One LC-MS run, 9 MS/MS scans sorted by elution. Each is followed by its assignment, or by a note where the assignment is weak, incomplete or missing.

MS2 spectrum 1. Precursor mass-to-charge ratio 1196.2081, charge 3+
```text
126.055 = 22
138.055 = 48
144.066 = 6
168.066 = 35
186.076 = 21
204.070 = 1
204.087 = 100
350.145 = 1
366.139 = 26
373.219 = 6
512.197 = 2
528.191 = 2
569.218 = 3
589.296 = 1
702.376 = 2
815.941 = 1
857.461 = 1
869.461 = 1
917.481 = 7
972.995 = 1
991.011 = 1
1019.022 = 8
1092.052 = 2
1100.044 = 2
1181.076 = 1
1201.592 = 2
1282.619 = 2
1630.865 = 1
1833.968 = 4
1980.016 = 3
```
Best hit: GKANSTGTLVITDPTR carrying about 1956 Da of N-glycan of unsettled composition
ID confidence: very likely
Ion assignments:
- HexNAc fragment, 138.055
- HexNAc fragment, 144.066
- HexNAc-2H2O, 168.066
- HexNAc-H2O, 186.076
- HexNAc, 204.087
- HexHexNAc, 366.139
- y3, 373.219
- HexHexNAcFuc, 512.197
- Hex2HexNAc, 528.191
- y5, 589.296
- y6, 702.376
- Y0++, 815.941
- Y1++, 917.481
- Y2++, 1019.022
- Y2+Fuc++, 1092.052
- Y3++, 1100.044
- Y4++, 1181.076
- Y0, 1630.865
- Y1, 1833.968
- Y1+Fuc, 1980.016

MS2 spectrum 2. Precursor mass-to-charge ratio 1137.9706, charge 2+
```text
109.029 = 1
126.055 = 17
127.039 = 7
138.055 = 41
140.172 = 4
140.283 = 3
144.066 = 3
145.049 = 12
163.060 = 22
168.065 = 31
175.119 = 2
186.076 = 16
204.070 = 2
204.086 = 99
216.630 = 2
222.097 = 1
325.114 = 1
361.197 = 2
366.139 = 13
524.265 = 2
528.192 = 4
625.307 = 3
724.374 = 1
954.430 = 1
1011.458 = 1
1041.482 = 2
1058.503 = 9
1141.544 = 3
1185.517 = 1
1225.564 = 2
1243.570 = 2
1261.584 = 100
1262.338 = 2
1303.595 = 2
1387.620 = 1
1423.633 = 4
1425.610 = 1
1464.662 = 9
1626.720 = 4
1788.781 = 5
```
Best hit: GYN(HexNAc2Hex5)VTYWR
ID confidence: very likely
Calculated monoisotopic mass: 2273.9210 Da
Ion assignments:
- HexNAc fragment, 138.055
- HexNAc fragment, 144.066
- HexNAc-2H2O, 168.065
- y1, 175.119
- HexNAc-H2O, 186.076
- HexNAc, 204.086
- y2, 361.197
- HexHexNAc, 366.139
- y3, 524.265
- Hex2HexNAc, 528.192
- y4, 625.307
- y5, 724.374
- Y0, 1058.503
- Y1, 1261.584
- Y2, 1464.662
- Y3, 1626.720
- Y4, 1788.781

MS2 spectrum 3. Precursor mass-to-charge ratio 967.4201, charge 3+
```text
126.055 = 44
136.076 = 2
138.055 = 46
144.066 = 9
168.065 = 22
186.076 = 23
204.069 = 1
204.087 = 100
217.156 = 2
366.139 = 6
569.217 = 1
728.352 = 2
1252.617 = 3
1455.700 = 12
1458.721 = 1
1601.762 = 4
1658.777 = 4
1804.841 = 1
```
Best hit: unassigned

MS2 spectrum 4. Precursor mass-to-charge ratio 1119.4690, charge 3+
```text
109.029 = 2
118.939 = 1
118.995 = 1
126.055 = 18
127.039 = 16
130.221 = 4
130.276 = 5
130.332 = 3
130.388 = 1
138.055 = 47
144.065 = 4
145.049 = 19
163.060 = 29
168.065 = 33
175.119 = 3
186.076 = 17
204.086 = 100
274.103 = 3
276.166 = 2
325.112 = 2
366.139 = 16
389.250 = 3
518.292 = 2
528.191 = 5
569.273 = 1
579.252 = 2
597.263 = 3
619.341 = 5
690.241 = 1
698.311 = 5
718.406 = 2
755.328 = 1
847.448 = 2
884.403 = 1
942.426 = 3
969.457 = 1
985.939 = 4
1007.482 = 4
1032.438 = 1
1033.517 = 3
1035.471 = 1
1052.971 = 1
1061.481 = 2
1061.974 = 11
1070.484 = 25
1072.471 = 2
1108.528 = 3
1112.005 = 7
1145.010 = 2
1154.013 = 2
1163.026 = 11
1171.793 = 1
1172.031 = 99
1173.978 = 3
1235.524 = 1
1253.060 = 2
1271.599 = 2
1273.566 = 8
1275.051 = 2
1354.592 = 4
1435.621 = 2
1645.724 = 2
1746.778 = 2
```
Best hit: SDAVSHTGN(HexNAc2Hex5)YTC(cam)EVTELTR
ID confidence: very likely
Calculated monoisotopic mass: 3355.3767 Da
Ion assignments:
- HexNAc fragment, 138.055
- HexNAc fragment, 144.065
- HexNAc-2H2O, 168.065
- y1, 175.119
- HexNAc-H2O, 186.076
- HexNAc, 204.086
- b3, 274.103
- y2, 276.166
- HexHexNAc, 366.139
- y3, 389.250
- y4, 518.292
- Hex2HexNAc, 528.191
- b6-H2O, 579.252
- b6, 597.263
- y5, 619.341
- b7, 698.311
- y6, 718.406
- b8, 755.328
- y7, 847.448
- y15++, 884.403
- y17++, 969.457
- y8, 1007.482
- b10, 1032.438
- Y0++, 1070.484
- y9, 1108.528
- Y1++, 1172.031
- y10, 1271.599
- Y2++, 1273.566
- Y3++, 1354.592
- Y4++, 1435.621

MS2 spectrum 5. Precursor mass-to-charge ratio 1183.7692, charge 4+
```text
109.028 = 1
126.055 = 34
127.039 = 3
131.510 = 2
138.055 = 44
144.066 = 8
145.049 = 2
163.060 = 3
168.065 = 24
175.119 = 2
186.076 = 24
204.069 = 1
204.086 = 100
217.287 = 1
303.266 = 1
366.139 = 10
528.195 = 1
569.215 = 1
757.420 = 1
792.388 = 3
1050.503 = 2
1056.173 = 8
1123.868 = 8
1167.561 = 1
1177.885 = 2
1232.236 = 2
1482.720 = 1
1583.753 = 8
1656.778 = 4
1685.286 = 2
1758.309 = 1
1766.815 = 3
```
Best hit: none found

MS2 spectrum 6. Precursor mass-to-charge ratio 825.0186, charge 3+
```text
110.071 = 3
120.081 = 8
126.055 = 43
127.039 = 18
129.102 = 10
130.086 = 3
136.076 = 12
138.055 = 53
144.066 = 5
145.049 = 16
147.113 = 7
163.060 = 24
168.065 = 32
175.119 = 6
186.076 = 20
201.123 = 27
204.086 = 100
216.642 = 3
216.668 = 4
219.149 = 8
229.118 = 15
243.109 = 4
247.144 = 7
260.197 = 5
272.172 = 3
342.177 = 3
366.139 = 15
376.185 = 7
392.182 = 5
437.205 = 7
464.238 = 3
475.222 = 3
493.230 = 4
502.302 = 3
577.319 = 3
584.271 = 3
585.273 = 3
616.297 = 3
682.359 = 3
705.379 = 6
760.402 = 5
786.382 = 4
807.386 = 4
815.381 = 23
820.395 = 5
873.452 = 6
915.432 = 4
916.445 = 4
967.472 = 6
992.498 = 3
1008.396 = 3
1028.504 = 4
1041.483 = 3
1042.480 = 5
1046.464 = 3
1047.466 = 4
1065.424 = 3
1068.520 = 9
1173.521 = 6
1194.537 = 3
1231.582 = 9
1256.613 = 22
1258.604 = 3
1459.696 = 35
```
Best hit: DIYTFDGALN(HexNAc2Hex5)K
ID confidence: very likely
Calculated monoisotopic mass: 2472.0313 Da
Ion assignments:
- immonium F, 120.081
- y1-H2O, 129.102
- y1-NH3, 130.086
- immonium Y, 136.076
- HexNAc fragment, 138.055
- HexNAc fragment, 144.066
- y1, 147.113
- HexNAc-2H2O, 168.065
- HexNAc-H2O, 186.076
- a2, 201.123
- HexNAc, 204.086
- b2, 229.118
- HexHexNAc, 366.139
- b3, 392.182
- b4-H2O, 475.222
- b4, 493.230
- y5, 502.302
- y9, 1028.504
- Y0, 1256.613
- Y1, 1459.696

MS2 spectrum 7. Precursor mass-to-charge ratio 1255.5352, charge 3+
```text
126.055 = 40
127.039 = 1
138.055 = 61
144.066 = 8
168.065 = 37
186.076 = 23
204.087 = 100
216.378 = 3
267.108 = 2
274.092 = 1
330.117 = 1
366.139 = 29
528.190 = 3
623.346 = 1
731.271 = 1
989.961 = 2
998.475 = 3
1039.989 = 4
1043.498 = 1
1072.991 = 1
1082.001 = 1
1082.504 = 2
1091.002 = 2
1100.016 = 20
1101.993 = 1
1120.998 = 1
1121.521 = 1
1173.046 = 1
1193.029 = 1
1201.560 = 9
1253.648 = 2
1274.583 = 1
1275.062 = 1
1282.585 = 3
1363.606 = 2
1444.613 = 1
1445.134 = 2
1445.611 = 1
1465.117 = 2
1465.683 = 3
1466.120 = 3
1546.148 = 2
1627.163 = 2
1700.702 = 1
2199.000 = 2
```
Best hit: HEN(HexNAc4Hex5Fuc1)TSSSPIQYEFSLTR
ID confidence: very likely
Calculated monoisotopic mass: 3763.5729 Da
Ion assignments:
- HexNAc fragment, 138.055
- HexNAc fragment, 144.066
- HexNAc-2H2O, 168.065
- HexNAc-H2O, 186.076
- HexNAc, 204.087
- b2, 267.108
- HexHexNAc, 366.139
- Hex2HexNAc, 528.190
- y5, 623.346
- Y0++, 998.475
- y8, 1043.498
- Y1++, 1100.016
- Y1+Fuc++, 1173.046
- Y2++, 1201.560
- y10, 1253.648
- Y2+Fuc++, 1274.583
- Y3++, 1282.585
- Y4++, 1363.606
- Y5++, 1444.613
- Y1, 2199.000

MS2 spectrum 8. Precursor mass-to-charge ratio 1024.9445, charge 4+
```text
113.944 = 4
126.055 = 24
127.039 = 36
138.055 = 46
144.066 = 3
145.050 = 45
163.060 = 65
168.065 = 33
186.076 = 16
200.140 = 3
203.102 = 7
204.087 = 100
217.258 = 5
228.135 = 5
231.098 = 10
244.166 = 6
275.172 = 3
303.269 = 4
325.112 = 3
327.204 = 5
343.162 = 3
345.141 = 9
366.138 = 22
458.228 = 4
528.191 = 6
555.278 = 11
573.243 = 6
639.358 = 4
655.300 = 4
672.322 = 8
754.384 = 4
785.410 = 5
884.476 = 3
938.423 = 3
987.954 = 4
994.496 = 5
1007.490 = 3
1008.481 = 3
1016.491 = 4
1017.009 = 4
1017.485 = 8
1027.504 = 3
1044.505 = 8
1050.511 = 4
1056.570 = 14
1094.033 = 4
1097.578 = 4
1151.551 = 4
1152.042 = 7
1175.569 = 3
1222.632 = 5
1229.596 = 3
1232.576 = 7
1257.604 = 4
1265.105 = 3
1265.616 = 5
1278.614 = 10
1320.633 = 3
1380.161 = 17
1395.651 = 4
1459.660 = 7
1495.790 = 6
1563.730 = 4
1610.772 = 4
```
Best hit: TENLDVIVN(HexNAc2Hex7)VSDTESWDQHVQK
ID confidence: very likely
Calculated monoisotopic mass: 4095.7425 Da
Ion assignments:
- HexNAc fragment, 138.055
- HexNAc fragment, 144.066
- HexNAc-2H2O, 168.065
- HexNAc-H2O, 186.076
- internal NL-CO, 200.140
- a2, 203.102
- HexNAc, 204.087
- internal NL, 228.135
- b2, 231.098
- y2, 275.172
- internal IVN, 327.204
- internal NLD, 343.162
- b3, 345.141
- HexHexNAc, 366.138
- b4, 458.228
- Hex2HexNAc, 528.191
- b5, 573.243
- y5, 639.358
- b6-NH3, 655.300
- b6, 672.322
- y6, 754.384
- b7, 785.410
- b8, 884.476
- y8, 1027.504
- b10, 1097.578
- y10, 1257.604
- Y0++, 1278.614
- Y1++, 1380.161
- y12, 1459.660

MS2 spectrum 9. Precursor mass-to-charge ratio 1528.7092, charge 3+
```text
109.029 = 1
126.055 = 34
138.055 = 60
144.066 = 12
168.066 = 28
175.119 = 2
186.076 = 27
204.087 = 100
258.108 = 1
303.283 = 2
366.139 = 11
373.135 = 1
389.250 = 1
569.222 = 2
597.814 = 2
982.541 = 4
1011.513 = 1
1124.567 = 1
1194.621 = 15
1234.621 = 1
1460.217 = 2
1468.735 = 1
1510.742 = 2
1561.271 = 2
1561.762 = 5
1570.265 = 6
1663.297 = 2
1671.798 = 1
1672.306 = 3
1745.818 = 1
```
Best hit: unidentified

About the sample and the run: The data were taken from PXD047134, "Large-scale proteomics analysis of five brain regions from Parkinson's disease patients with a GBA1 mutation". The biological source of the sample is Homo sapiens. Conditions of this sample: material: brain tissue; clinical group: idiopathic Parkinson's disease. Protease for the digest: trypsin. Mass spectrometer Q Exactive HF, fragmentation HCD.